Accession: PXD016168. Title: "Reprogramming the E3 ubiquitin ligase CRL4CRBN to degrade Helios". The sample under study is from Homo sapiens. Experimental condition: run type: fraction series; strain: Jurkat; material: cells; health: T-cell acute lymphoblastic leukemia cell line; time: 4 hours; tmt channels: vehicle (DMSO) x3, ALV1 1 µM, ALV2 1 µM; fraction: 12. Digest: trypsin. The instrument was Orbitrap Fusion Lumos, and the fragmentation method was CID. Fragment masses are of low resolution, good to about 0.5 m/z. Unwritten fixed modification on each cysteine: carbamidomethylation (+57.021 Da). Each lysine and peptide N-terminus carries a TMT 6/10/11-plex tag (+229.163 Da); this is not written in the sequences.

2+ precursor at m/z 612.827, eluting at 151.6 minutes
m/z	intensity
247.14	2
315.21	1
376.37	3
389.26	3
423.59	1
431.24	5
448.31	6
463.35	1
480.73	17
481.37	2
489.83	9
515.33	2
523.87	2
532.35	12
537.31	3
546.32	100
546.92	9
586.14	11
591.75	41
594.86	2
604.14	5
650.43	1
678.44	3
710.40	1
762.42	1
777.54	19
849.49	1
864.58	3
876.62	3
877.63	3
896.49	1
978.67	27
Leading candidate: VWYVSNID [0.99]
Modifications: only the fixed ones
Formula: C55[13C]4H86N11[15N]O16
From protein: Glucose-6-phosphate isomerase (GPI, P06744)
Location: 181-188
Organism: Homo sapiens
Order not fixed by the main ion series: V1-W2, I7-D8
Assignments:
* 247.14 = y2
* 431.24 = y4-17
* 448.31 = y4
* 515.33 = b2
* 650.43 = a3
* 678.44 = b3
* 777.54 = b4
* 864.58 = b5
* 978.67 = b6